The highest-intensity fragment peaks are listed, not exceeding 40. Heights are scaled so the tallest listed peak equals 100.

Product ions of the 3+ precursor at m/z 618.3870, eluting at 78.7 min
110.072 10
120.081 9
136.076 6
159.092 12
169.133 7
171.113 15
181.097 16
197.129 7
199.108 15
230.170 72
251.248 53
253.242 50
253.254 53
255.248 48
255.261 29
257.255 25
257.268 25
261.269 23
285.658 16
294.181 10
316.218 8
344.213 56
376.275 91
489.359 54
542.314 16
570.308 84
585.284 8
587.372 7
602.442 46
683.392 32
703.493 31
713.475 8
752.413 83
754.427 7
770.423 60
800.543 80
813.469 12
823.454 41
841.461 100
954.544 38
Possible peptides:
1. (tmt)-NPEISALVPTLLK(tmt) 99%
PTMs: a TMT 6/10/11-plex tag on the N-terminus and a TMT 6/10/11-plex tag on K13
Error: -2.6 ppm
Bonds covered: 11 of 12
Protein: TOG domain-containing protein (KIW84_030259, A0A9D5AZ25)
Residues the ladder does not order: P2-E3
Peak annotations: 169.133 int(VP-CO), 171.113 int(PT-CO), 181.097 int(PT-H2O), 197.129 int(VP), 199.108 int(PT), 230.170 intact tag, 316.218 a1, 344.213 b1, 376.275 y1, 489.359 y2, 542.314 a3, 570.308 b3, 602.442 y3, 683.392 b4, 703.493 y4, 752.413 b5-H2O, 770.423 b5, 800.543 y5, 813.469 a6, 823.454 b6-H2O, 841.461 b6, 954.544 b7

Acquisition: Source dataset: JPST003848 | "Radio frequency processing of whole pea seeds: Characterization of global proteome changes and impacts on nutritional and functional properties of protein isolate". Organism: Lathyrus oleraceus subsp. oleraceus. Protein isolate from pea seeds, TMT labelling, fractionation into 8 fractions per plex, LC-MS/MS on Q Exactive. Sample conditions: material: seed protein isolate. Digest: trypsin. MS instrument: Q Exactive.